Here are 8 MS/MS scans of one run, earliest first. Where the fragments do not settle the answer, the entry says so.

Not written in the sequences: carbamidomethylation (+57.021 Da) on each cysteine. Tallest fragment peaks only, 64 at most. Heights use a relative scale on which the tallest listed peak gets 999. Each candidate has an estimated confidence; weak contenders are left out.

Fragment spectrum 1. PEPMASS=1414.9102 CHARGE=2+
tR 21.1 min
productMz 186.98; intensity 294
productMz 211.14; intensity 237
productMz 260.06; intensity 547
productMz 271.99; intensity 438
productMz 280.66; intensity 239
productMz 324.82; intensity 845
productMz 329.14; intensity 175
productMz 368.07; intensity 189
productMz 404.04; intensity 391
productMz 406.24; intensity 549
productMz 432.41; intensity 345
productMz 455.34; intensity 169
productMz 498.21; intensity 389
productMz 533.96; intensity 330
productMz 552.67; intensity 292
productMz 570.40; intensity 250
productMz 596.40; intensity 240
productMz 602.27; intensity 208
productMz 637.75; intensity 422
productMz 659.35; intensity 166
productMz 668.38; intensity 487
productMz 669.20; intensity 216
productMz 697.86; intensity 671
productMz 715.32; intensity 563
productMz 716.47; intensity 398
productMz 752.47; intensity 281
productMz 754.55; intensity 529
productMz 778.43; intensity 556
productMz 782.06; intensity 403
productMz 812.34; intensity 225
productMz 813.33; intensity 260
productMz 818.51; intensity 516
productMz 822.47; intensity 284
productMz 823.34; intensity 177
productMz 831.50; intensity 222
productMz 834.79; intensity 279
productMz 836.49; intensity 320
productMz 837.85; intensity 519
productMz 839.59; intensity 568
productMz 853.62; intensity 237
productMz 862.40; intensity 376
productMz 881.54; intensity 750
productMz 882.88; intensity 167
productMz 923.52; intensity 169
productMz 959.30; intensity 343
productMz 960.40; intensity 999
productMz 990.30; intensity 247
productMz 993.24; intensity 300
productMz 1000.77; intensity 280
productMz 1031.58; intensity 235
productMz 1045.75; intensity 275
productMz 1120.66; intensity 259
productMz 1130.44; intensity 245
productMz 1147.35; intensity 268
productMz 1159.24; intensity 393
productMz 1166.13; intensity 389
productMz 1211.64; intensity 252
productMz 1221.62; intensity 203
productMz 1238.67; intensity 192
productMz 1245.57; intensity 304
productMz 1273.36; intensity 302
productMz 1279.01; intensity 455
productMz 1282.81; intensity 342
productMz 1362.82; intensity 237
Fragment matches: no assignments
Top candidate: unassigned
Measured neutral mass: 2827.806 Da

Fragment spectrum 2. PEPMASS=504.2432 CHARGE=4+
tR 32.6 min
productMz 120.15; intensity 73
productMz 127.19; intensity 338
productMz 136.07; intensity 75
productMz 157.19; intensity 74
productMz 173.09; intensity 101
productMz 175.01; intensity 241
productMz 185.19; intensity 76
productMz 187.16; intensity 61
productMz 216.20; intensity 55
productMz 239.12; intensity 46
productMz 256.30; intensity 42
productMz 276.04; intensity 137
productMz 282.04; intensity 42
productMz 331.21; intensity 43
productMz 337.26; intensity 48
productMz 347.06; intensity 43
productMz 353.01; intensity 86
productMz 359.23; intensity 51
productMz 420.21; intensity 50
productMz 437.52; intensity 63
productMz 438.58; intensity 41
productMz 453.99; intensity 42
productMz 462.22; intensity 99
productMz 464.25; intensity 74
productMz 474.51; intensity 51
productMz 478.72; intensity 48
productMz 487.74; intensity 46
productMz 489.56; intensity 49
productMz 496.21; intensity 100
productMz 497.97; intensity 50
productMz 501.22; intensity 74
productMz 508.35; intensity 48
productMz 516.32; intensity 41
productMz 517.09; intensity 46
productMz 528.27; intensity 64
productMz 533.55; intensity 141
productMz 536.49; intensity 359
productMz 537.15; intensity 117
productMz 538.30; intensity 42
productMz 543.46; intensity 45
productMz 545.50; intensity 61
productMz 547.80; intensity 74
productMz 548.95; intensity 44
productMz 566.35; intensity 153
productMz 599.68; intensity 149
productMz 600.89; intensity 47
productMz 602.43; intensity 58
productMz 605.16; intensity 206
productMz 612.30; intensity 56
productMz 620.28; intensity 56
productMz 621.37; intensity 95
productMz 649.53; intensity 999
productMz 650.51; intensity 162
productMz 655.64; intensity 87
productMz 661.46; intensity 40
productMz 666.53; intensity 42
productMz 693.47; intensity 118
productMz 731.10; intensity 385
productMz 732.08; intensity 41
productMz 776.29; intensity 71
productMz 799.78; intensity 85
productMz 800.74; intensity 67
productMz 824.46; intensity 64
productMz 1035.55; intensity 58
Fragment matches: no assignments
Top candidate: unassigned
Measured neutral mass: 2012.944 Da

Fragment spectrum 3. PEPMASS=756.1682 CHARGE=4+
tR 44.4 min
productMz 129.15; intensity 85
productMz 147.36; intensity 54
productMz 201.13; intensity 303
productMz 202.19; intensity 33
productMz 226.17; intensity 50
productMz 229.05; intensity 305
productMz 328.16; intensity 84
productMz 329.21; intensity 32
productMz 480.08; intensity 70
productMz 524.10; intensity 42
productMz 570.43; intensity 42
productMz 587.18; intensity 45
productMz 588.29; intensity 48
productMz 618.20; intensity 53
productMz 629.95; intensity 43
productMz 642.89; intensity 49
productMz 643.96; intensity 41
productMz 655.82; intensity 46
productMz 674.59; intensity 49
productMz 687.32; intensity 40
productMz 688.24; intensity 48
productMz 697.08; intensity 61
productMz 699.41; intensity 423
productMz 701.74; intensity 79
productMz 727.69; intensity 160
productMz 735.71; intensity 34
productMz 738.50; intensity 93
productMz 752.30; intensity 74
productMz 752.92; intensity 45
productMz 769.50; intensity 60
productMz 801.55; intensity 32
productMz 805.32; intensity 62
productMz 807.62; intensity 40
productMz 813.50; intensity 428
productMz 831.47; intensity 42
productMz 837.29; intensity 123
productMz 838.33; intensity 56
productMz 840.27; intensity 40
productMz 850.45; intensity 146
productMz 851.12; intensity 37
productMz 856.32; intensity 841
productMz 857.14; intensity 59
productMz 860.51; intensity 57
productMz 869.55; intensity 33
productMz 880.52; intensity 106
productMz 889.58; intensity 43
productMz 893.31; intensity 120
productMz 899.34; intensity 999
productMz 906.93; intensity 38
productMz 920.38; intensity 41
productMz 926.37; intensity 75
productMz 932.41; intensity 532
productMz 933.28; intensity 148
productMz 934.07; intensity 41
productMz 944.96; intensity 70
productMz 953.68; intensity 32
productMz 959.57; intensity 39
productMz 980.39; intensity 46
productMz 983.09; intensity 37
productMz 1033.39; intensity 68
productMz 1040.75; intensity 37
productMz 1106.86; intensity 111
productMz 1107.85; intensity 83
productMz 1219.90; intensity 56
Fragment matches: no assignments
Top candidate: not identified
Measured neutral mass: 3020.644 Da

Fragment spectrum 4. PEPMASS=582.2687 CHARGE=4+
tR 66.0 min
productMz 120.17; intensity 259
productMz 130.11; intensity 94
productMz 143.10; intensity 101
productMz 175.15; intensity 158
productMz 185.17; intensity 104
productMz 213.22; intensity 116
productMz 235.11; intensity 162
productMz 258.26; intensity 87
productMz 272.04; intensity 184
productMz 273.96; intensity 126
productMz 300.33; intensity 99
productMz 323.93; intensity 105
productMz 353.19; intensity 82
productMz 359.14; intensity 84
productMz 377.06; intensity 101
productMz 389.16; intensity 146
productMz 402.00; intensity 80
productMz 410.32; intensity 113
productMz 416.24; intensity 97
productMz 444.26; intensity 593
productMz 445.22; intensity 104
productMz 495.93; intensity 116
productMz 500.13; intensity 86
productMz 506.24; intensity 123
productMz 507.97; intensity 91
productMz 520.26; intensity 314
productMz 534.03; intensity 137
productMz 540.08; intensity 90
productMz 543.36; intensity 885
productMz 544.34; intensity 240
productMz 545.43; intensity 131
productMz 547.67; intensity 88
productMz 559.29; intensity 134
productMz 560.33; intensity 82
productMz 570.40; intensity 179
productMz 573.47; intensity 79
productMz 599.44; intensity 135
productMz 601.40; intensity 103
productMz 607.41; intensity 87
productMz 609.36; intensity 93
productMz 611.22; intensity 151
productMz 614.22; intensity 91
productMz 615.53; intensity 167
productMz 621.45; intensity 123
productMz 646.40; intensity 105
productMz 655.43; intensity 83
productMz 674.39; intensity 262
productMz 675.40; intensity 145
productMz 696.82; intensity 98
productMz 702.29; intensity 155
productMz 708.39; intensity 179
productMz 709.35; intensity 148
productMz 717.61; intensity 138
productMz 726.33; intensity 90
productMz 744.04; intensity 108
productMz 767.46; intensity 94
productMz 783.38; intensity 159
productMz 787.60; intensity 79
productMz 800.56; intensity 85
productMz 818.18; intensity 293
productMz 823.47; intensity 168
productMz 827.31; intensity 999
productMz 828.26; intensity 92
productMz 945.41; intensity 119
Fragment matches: no assignments
Top candidate: unassigned
Measured neutral mass: 2325.046 Da

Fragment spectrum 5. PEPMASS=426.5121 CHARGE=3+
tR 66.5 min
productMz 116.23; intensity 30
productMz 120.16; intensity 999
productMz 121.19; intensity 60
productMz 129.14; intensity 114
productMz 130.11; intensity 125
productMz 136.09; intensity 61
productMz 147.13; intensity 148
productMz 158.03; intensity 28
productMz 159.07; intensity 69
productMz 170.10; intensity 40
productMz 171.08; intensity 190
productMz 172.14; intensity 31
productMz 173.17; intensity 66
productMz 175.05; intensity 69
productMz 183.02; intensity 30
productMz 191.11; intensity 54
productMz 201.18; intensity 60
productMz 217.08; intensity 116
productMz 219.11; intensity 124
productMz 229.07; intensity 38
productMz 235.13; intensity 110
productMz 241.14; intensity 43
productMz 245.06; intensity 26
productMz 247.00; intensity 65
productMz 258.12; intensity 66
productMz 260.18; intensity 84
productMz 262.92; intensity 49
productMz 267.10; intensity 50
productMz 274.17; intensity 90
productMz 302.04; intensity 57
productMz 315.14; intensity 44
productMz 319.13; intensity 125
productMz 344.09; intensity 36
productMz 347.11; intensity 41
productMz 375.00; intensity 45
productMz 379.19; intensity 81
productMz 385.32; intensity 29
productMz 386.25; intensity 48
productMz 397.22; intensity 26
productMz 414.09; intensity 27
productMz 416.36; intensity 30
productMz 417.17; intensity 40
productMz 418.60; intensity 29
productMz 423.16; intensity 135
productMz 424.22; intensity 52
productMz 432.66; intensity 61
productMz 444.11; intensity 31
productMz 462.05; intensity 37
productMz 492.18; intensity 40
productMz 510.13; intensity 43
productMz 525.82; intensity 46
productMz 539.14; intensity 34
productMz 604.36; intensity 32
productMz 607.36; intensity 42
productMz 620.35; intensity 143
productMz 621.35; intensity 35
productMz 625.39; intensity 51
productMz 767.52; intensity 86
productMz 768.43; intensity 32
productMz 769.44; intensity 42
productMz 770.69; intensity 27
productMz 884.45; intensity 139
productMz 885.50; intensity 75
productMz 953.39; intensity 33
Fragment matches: no assignments
Top candidate: unidentified
Measured neutral mass: 1276.514 Da

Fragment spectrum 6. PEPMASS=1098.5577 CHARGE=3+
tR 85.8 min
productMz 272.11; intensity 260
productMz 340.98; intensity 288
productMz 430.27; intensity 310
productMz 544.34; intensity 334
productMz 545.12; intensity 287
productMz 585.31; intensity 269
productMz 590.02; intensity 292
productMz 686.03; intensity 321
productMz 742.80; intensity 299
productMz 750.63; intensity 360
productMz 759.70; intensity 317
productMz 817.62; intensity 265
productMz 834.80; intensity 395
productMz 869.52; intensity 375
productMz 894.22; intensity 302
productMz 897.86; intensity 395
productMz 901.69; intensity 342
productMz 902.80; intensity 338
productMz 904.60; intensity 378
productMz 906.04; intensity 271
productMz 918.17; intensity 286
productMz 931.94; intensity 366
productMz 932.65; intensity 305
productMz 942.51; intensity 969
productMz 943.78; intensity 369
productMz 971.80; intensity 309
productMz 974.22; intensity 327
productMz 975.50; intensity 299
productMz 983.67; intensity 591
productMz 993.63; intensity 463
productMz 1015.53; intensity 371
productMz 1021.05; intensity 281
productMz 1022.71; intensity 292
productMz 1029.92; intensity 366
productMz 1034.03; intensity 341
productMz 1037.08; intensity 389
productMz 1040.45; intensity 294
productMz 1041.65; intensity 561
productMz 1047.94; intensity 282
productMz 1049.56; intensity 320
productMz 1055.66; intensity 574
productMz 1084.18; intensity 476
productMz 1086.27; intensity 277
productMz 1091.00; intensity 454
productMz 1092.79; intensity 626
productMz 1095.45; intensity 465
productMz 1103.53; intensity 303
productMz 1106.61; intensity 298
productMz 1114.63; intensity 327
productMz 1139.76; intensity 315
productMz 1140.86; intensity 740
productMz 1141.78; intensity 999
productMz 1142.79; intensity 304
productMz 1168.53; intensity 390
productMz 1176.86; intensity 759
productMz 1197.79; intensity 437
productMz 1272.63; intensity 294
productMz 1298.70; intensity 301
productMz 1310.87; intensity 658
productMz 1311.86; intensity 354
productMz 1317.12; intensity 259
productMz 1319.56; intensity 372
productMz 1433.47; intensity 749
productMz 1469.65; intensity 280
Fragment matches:
942.51	y10+
1114.63	y12+ +GD
1310.87	y14+ +PV
918.17	y20++
1197.79	y25++
1319.56	y27++ +DK
1433.47	y29++ +DL
993.63	y30+++ +I
544.34	b5+
1091.00	b21++
1176.86	b23++ +GD
1021.05	b31+++
585.31	y7-H2O+
1040.45	y11-NH3+
1272.63	b25-H2O++
1092.79	precursor-H2O+++
1311.86	y14+ M+1
Top candidate: DAEIDLDKLAFVEAHGTGTPVGDPIEAGAIGSK
P(correct): 30%
Measured neutral mass: 3292.651 Da

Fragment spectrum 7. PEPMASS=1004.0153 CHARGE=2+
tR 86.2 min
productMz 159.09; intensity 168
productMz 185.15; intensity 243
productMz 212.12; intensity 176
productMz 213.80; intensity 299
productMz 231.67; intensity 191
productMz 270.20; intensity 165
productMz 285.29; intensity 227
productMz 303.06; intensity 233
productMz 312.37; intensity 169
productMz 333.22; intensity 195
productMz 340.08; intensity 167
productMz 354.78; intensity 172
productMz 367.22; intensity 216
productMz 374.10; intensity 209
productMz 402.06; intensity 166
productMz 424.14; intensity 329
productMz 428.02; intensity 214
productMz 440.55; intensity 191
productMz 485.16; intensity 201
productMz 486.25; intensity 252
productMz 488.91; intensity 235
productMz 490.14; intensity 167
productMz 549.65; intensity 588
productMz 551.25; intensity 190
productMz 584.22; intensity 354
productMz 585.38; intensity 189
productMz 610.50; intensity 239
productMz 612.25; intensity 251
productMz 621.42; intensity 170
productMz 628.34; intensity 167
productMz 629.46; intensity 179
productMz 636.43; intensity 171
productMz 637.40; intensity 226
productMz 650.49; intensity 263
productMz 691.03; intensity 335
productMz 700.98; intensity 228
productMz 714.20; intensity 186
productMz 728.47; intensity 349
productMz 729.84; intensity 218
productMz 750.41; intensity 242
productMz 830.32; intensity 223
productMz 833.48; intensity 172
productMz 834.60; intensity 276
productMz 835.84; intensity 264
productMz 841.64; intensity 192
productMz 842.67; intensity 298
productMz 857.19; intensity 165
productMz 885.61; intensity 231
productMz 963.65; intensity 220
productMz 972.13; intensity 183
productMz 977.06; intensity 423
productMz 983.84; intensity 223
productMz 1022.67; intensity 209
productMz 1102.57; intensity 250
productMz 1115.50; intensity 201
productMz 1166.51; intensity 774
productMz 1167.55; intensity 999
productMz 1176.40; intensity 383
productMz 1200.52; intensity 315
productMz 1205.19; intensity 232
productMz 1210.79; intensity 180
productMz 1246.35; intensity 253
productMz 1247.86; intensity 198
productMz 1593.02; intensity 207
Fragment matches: no assignments
Top candidate: no reliable match
Measured neutral mass: 2006.016 Da

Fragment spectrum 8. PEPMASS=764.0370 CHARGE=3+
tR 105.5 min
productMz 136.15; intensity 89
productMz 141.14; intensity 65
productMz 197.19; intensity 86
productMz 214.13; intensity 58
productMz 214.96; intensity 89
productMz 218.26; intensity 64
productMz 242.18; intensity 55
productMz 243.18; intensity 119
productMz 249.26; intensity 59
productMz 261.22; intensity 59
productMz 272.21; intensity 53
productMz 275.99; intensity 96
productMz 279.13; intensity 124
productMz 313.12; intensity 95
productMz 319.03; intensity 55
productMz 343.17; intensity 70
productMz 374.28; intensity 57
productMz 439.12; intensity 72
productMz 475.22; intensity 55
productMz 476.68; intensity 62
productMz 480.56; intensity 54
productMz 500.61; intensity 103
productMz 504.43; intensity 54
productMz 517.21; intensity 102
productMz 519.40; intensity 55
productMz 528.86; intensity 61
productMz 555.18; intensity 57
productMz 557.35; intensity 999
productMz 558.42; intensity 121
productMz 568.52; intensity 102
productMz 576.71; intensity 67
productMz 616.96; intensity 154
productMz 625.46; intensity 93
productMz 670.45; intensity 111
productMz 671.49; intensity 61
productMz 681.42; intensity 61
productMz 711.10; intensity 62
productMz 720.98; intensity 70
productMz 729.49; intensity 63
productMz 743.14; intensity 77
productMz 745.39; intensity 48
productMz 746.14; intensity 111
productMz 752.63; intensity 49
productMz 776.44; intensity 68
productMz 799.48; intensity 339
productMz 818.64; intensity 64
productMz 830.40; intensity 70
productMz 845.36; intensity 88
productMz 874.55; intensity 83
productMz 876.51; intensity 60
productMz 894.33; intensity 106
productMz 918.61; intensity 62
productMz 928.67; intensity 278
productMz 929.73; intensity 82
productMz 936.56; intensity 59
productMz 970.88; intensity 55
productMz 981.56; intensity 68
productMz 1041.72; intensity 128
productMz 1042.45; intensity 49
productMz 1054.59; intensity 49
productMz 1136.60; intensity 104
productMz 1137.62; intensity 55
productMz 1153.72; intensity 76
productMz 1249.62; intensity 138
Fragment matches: no assignments
Top candidate: no reliable match
Measured neutral mass: 2289.089 Da

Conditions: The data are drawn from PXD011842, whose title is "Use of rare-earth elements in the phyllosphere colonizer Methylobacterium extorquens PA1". The sample derives from Methylorubrum extorquens PA1. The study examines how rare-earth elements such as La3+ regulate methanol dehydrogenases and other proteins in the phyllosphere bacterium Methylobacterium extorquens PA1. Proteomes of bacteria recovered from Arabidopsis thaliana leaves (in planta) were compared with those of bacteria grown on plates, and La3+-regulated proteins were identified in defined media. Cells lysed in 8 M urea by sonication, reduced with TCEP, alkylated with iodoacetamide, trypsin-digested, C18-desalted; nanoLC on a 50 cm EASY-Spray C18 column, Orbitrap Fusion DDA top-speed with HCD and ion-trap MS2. Experimental condition: strain: PA1; material: bacterial cells. Proteolysis: trypsin. Note that the data were acquired on Orbitrap Fusion with HCD fragmentation. Expect fragment mass errors of up to 0.5 m/z.